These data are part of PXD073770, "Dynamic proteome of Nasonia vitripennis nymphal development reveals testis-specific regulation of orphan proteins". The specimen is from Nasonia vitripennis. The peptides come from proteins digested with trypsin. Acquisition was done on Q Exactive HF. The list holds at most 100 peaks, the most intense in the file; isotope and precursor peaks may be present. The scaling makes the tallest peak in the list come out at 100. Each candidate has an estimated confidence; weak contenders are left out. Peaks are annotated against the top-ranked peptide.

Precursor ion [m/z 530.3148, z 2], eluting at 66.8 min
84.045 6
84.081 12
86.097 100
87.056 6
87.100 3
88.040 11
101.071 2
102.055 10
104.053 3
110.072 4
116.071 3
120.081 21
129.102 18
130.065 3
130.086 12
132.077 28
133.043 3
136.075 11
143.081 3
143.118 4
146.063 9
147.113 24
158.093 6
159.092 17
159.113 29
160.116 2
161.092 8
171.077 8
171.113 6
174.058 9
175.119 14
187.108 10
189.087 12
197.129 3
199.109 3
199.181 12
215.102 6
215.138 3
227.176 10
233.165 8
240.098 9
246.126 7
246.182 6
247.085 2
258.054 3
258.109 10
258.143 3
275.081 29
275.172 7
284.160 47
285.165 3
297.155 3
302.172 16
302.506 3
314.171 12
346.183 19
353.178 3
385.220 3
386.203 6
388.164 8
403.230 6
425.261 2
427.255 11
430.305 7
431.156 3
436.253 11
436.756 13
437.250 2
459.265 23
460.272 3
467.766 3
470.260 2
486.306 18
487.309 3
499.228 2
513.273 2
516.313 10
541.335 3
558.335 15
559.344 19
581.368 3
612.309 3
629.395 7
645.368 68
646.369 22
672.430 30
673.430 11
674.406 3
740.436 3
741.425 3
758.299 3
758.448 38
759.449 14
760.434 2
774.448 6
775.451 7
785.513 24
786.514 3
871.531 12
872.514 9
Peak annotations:
86.097: imm L/I
87.056: imm N
87.100: imm L/I iso1
158.093: y1-NH3
161.092: a2
171.077: b2-H2O
175.119: y1
189.087: b2
284.160: b3-H2O
285.165: b3-H2O iso1
302.172: b3
346.183: y3
459.265: y4
460.272: y4 iso1
558.335: y5
645.368: y6
646.369: y6 iso1
740.436: y7-H2O
741.425: y7-NH3
758.448: y7
759.449: y7 iso1
871.531: y8
Rank 1: STLLSVLGNR
Probability correct: 90%
Chemical formula: C45H82N14O15 | Theoretical neutral mass: 1058.6084 Da | Bond coverage: 7 of 9 | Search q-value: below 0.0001 | Source protein: ATP-binding cassette sub-family F member 2 (100122186, A0A7M7IVS1) | Protein positions: 136-145 | Species: Nasonia vitripennis | Residues the ladder does not order: S1-T2, G8-N9